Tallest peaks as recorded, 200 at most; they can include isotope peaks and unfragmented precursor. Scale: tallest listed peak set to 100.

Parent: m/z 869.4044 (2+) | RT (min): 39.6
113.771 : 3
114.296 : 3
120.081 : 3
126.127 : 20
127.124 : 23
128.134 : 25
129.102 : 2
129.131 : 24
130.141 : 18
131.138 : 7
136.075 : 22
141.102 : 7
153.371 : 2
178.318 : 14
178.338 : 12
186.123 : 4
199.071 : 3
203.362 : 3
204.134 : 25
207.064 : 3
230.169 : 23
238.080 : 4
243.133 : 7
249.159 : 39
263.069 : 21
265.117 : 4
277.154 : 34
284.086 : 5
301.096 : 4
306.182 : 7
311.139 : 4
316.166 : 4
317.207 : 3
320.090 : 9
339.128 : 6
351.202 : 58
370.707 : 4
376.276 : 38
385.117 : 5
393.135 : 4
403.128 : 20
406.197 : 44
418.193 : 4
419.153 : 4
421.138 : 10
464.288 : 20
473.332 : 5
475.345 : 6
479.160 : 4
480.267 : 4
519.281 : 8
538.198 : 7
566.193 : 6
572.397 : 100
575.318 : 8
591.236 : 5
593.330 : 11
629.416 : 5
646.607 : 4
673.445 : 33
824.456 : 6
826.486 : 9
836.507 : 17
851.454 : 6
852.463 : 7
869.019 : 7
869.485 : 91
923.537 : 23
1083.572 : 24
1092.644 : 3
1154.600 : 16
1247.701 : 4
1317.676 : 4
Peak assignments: 376.28: y1, 475.35: y2, 572.40: y3, 673.45: y4, 836.51: y5, 923.54: y6, 1083.57: y7, 1154.60: y8, 1317.68: y9, 263.07: b2, 320.09: b3, 421.14: b4, 199.07: b2-CH4SO, 403.13: b4-H2O, 566.19: b5-H2O, 265.12: internal-TY, 136.08: immonium Y, 230.17: tag ion, 126.13: reporter, 127.12: reporter, 128.13: reporter, 129.13: reporter, 130.14: reporter, 131.14: reporter
Peptide call: M(ox)DGTYAC(cam)SYTPVK(tmt) (firm)
Modified residues: oxidation on M1, carbamidomethylation on C7 and a TMT 6/10/11-plex tag on K13
Chemical formula: C72[13C]4H117N16[15N]O25S2
Theoretical neutral mass: 1736.7952 Da
Error: -0.6 ppm
Intensity explained: 48%
Precursor neutral mass: 1736.794 Da
Order not fixed by the main ion series: M1-D2

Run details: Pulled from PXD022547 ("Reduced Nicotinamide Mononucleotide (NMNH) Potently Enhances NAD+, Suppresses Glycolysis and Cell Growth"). Taxon: Homo sapiens. Recorded for this sample: material: cultured cells. The digesting enzyme was trypsin. Instrument and fragmentation method: Orbitrap Fusion Lumos, HCD.